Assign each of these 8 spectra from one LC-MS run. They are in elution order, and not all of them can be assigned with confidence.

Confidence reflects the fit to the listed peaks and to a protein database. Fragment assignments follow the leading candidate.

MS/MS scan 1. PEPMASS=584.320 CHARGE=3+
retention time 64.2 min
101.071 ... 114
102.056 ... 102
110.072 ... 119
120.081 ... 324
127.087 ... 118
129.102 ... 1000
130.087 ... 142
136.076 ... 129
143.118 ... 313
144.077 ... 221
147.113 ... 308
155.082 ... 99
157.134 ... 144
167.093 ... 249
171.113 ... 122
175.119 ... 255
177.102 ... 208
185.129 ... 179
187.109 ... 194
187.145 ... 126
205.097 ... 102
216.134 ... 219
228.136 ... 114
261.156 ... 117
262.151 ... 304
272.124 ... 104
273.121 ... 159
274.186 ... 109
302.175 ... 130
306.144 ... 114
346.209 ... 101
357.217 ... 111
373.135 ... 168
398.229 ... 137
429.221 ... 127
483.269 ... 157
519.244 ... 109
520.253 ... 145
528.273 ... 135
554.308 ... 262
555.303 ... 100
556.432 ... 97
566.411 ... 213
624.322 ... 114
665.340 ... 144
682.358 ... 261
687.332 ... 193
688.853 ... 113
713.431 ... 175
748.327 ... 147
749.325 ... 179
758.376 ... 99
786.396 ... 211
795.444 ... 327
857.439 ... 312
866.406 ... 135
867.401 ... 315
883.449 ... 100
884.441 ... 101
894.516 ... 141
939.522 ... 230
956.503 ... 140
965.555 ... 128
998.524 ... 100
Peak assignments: 147.11 -> y1+ +K | 346.21 -> y3+ +QA | 483.27 -> y4+ +H | 554.31 -> y5+ +A | 682.36 -> y6+ +Q | 795.44 -> y7+ +L | 398.23 -> y7++ | 894.52 -> y8+ +V | 965.56 -> y9+ +A | 216.13 -> b2+ +SK | 687.33 -> b6+ | 786.40 -> b7+ +V | 857.44 -> b8+ +A | 429.22 -> b8++ | 956.50 -> b9+ +V | 129.10 -> y1-H2O+ | 130.09 -> y1-NH3+ | 665.34 -> y6-NH3+ | 373.14 -> DE[Carbamidomethyl]A internal | 101.07 -> imm(Q) | 110.07 -> imm(H)
Plausible peptides:
1) SKVDE[Carbamidomethyl]AVAVLQAHQAK | very weak, 35%
2) SKVD[Carbamidomethyl]EAVAVLQAHQAK | very weak, 30%
3) [Carbamidomethyl]-SKVDEAVAVLQAHQAK | very weak, 10%
The site of the modification is ambiguous.

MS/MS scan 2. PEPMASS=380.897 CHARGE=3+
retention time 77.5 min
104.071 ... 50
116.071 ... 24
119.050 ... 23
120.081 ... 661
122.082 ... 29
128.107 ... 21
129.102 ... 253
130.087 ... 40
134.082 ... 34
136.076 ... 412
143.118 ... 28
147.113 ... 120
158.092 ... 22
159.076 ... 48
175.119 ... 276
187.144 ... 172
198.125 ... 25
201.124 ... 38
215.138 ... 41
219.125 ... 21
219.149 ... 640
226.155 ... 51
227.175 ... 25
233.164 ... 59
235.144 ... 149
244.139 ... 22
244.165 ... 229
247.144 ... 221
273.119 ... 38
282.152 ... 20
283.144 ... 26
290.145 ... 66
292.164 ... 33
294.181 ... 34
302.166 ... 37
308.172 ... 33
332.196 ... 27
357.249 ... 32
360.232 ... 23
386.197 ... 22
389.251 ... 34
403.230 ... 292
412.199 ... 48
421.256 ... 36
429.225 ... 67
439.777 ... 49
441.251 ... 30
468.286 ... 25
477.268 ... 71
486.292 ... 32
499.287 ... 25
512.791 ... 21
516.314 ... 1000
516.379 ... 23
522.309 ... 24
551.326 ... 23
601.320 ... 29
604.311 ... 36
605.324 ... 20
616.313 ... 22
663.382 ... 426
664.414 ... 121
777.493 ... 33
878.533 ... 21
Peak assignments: 147.11 -> y1+ +K | 244.17 -> y2+ +P | 357.25 -> y3+ +L | 551.33 -> y4+ +H[Carbamidomethyl] | 664.41 -> y5+ +L | 777.49 -> y6+ +I | 389.25 -> y6++ | 878.53 -> y7+ +T | 439.78 -> y7++ | 477.27 -> b4+ | 129.10 -> y1-H2O+ | 130.09 -> y1-NH3+ | 226.16 -> y2-H2O+ | 235.14 -> a2+ | 421.26 -> ILH[Carbamidomethyl] internal | 136.08 -> imm(Y)
Plausible peptides:
1) YVTILH[Carbamidomethyl]LPK | moderate, 75%

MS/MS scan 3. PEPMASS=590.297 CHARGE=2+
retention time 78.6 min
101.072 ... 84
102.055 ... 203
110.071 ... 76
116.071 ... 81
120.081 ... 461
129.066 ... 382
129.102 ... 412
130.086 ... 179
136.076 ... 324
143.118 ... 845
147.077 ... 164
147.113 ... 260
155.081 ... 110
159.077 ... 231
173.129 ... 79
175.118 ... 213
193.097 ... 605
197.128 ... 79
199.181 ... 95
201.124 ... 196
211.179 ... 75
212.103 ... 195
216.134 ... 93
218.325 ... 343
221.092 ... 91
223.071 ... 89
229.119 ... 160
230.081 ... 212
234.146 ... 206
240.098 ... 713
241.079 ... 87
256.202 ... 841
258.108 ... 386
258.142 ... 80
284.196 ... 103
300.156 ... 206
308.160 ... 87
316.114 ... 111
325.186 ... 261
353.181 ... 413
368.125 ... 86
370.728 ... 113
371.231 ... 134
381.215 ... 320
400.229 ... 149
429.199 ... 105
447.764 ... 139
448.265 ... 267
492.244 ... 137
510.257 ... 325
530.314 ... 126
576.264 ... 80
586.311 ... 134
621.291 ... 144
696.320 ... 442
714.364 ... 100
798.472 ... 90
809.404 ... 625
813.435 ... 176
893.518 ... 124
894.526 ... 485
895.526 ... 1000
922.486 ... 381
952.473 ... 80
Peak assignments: 147.11 -> y1+ +K | 234.15 -> y2+ +S | 381.22 -> y3+ +F | 510.26 -> y4+ +E | 696.32 -> y5+ +E[Carbamidomethyl] | 809.40 -> y6+ +L | 922.49 -> y7+ +I | 258.11 -> b2+ +EQ | 129.10 -> y1-H2O+ | 130.09 -> y1-NH3+ | 216.13 -> y2-H2O+ | 492.24 -> y4-H2O+ | 240.10 -> b2-H2O+ | 241.08 -> b2-NH3+ | 353.18 -> b3-H2O+ | 102.06 -> a1+ | 429.20 -> LE[Carbamidomethyl]E internal | 576.26 -> LE[Carbamidomethyl]EF internal | 101.07 -> imm(Q) | 120.08 -> imm(F)
Plausible peptides:
1) EQILE[Carbamidomethyl]EFSK | moderate, 75%

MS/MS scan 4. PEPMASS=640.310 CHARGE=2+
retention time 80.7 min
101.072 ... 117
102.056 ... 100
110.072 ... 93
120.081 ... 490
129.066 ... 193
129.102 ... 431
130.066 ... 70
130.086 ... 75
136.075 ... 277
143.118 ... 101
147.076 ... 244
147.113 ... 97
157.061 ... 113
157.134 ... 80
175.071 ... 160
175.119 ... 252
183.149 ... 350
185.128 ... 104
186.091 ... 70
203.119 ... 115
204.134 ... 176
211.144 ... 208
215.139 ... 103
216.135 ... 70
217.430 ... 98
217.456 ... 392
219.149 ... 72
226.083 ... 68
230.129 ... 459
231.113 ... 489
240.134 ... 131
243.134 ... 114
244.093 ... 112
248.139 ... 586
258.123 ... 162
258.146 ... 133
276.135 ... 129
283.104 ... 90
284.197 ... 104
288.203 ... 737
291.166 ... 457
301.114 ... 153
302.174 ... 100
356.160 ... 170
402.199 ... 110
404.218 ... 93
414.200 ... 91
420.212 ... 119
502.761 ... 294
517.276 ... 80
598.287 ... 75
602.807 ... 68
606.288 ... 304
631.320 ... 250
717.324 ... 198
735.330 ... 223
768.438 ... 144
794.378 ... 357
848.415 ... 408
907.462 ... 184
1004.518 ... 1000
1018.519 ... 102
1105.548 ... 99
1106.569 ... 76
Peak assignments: 147.11 -> y1+ +K | 420.21 -> y3+ +E[Carbamidomethyl]S | 606.29 -> y4+ +W | 735.33 -> y5+ +E | 848.42 -> y6+ +L | 1018.52 -> y8+ +GL | 1105.55 -> y9+ +S | 175.07 -> b2+ +SS | 129.10 -> y1-H2O+ | 130.09 -> y1-NH3+ | 216.14 -> y2-H2O+ | 402.20 -> y3-H2O+ | 717.32 -> y5-H2O+ | 157.06 -> b2-H2O+ | 244.09 -> b3-H2O+ | 301.11 -> b4-H2O+ | 414.20 -> b5-H2O+ | 147.08 -> a2+ | 240.13 -> SGL-H2O internal | 258.15 -> SGL internal | 284.20 -> GLL internal | 102.06 -> imm(E)
Plausible peptides:
1) SSSGLLEWE[Carbamidomethyl]SK | weak, 55%

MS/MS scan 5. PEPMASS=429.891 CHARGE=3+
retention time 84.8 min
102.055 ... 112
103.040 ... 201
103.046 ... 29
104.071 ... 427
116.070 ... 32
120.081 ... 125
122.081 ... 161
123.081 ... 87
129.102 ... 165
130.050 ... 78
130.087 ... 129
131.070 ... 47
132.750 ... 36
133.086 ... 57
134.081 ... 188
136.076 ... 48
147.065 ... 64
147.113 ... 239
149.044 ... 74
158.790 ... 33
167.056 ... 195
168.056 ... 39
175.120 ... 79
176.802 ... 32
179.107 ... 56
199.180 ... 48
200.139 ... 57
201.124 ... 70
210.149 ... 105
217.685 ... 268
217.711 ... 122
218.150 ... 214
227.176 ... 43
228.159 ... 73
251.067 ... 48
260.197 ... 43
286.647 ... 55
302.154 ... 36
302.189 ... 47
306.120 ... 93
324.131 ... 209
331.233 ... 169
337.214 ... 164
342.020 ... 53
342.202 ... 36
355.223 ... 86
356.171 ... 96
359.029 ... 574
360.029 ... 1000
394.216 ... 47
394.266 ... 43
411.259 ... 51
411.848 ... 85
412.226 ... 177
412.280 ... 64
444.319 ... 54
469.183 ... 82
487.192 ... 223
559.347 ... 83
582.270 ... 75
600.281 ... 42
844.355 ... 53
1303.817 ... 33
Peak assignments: 147.11 -> y1+ +K | 218.15 -> y2+ +A | 331.23 -> y3+ +L | 444.32 -> y4+ +I | 559.35 -> y5+ +D | 324.13 -> b2+ +EH[Carbamidomethyl] | 487.19 -> b3+ +Y | 600.28 -> b4+ +L | 844.36 -> b6+ +ED | 129.10 -> y1-H2O+ | 130.09 -> y1-NH3+ | 200.14 -> y2-H2O+ | 201.12 -> y2-NH3+ | 306.12 -> b2-H2O+ | 469.18 -> b3-H2O+ | 582.27 -> b4-H2O+ | 102.06 -> a1+ | 342.20 -> DIL internal | 136.08 -> imm(Y)
Plausible peptides:
1) EH[Carbamidomethyl]YLEDILAK | weak, 50%
2) [Carbamidomethyl]-EHYLEDILAK | very weak, 15%
3) E[Carbamidomethyl]HYLEDILAK | very weak, 10%
The site of the modification is ambiguous.

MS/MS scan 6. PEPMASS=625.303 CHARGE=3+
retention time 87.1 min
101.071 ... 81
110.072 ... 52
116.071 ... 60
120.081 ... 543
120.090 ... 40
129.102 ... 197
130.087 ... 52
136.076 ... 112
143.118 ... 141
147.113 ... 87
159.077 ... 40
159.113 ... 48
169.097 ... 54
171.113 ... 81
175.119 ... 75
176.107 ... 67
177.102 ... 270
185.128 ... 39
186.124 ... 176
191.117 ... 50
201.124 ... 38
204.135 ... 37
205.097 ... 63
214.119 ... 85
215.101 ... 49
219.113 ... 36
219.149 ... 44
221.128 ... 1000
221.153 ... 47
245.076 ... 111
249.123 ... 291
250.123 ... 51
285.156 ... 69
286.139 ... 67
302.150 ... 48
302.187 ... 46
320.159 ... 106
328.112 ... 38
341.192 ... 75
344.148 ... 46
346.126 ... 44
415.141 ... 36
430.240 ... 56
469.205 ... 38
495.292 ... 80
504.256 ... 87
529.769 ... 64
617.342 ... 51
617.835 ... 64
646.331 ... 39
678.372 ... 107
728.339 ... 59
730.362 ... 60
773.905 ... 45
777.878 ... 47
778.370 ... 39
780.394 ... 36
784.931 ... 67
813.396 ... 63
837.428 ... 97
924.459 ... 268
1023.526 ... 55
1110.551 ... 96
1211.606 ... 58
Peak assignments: 147.11 -> y1+ +K | 341.19 -> y2+ +H[Carbamidomethyl] | 504.26 -> y3+ +Y | 617.34 -> y4+ +I | 780.39 -> y5+ +Y | 837.43 -> y6+ +G | 924.46 -> y7+ +S | 1023.53 -> y8+ +V | 1110.55 -> y9+ +S | 1211.61 -> y10+ +T | 728.34 -> y12++ +DE | 777.88 -> y13++ +V | 813.40 -> y14++ +A | 249.12 -> b2+ +TF | 320.16 -> b3+ +A | 129.10 -> y1-H2O+ | 130.09 -> y1-NH3+ | 302.15 -> b3-H2O+ | 221.13 -> a2+ | 143.12 -> AV-CO internal | 171.11 -> AV internal | 191.12 -> FA-CO internal | 215.10 -> VD internal | 219.11 -> FA internal | 245.08 -> DE internal | 286.14 -> AVD internal | 328.11 -> DET-H2O internal | 346.13 -> DET internal | 110.07 -> imm(H) | 120.08 -> imm(F) | 136.08 -> imm(Y)
Plausible peptides:
1) TFAVDETSVSGYIYH[Carbamidomethyl]K | moderate, 75%

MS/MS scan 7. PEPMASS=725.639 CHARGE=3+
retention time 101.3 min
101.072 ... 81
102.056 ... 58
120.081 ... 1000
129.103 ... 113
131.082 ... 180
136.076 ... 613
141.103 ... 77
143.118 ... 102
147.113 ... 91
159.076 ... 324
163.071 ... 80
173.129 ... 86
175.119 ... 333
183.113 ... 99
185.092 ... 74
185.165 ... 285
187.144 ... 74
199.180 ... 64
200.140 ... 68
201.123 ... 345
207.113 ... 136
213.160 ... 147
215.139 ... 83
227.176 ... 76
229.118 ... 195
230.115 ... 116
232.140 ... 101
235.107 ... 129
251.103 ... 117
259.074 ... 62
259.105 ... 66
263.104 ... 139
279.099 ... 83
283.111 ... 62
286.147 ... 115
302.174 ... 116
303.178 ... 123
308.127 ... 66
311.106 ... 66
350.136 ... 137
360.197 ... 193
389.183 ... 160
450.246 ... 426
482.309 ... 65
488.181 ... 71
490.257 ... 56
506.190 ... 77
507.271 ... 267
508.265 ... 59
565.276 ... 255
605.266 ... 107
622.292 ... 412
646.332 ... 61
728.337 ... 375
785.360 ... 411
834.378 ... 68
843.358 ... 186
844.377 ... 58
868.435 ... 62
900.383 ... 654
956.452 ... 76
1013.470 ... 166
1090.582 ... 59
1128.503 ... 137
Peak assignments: 175.12 -> y1+ +R | 303.18 -> y2+ +Q | 450.25 -> y3+ +F | 622.29 -> y4+ +D[Carbamidomethyl] | 785.36 -> y5+ +Y | 900.38 -> y6+ +D | 1013.47 -> y7+ +L | 1128.50 -> y8+ +D | 159.08 -> b2+ +SA | 230.12 -> b3+ +A | 506.19 -> b5+ +EM[Oxidation] | 286.15 -> y2-NH3+ | 605.27 -> y4-NH3+ | 488.18 -> b5-H2O+ | 131.08 -> a2+ | 201.12 -> DL-CO internal | 207.11 -> SF-CO internal | 229.12 -> DL internal | 235.11 -> SF internal | 251.10 -> DY-CO internal | 263.10 -> FD internal | 279.10 -> DY internal | 283.11 -> M[Oxidation]Y-CO internal | 308.13 -> YGS internal | 311.11 -> M[Oxidation]Y internal | 350.14 -> SFD internal | 101.07 -> imm(Q) | 102.06 -> imm(E) | 120.08 -> imm(F) | 136.08 -> imm(Y)
Plausible peptides:
1) SAAEM[Oxidation]YGSSFDLDYD[Carbamidomethyl]FQR | weak, 55%
2) SAAEM[Oxidation]YGSSFDLD[Carbamidomethyl]YDFQR | very weak, 15%
The site of the modification is ambiguous.

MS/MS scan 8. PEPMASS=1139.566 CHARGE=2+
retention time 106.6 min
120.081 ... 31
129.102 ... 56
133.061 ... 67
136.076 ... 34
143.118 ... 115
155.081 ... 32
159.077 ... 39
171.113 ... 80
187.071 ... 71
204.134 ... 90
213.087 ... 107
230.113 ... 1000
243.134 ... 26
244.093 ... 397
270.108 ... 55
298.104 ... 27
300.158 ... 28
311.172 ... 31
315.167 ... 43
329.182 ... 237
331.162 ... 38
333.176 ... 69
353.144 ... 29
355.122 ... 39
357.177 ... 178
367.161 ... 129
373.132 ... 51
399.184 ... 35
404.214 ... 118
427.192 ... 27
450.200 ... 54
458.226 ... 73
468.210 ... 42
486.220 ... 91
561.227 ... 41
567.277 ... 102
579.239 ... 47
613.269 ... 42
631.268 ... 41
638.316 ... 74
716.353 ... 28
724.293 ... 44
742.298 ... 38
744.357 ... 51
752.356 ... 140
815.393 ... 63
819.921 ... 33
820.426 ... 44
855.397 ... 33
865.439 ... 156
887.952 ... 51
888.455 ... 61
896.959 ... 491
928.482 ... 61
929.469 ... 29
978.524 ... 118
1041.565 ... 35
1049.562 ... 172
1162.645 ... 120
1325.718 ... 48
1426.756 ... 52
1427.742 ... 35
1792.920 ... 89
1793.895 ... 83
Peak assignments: 333.18 -> y2+ +E[Carbamidomethyl]K | 404.21 -> y3+ +A | 567.28 -> y4+ +Y | 638.32 -> y5+ +A | 752.36 -> y6+ +N | 865.44 -> y7+ +L | 978.52 -> y8+ +L | 1049.56 -> y9+ +A | 1162.65 -> y10+ +L | 1325.72 -> y11+ +Y | 1426.76 -> y12+ +T | 819.92 -> y14++ +PD | 1792.92 -> y16+ +PG | 896.96 -> y16++ | 187.07 -> b2+ +DA | 244.09 -> b3+ +G | 357.18 -> b4+ +I | 486.22 -> b5+ +E | 129.10 -> y1-H2O+ | 315.17 -> y2-H2O+ | 887.95 -> y16-H2O++ | 468.21 -> b5-H2O+ | 159.08 -> a2+ | 329.18 -> a4+ | 458.23 -> a5+ | 143.12 -> GI-CO internal | 155.08 -> PG internal | 171.11 -> GI internal | 213.09 -> PD internal | 243.13 -> IE internal | 270.11 -> GPD internal | 300.16 -> GIE internal | 367.16 -> PGPD internal | 631.27 -> PGPDTY internal | 136.08 -> imm(Y) | 820.43 -> y14++ iso1 | 888.46 -> y16-H2O++ iso1
Plausible peptides:
1) DAGIEPGPDTYLALLNAYAE[Carbamidomethyl]K | moderate, 70%

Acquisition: The sample was obtained from Homo sapiens. Sample conditions: material: CD4+ T helper cells (TH0 culture); treatment: UV crosslinking; extract: oligo-dT RNA interactome capture eluate, RNase treated. The digest was prepared with trypsin. Setup: Q Exactive HF, HCD.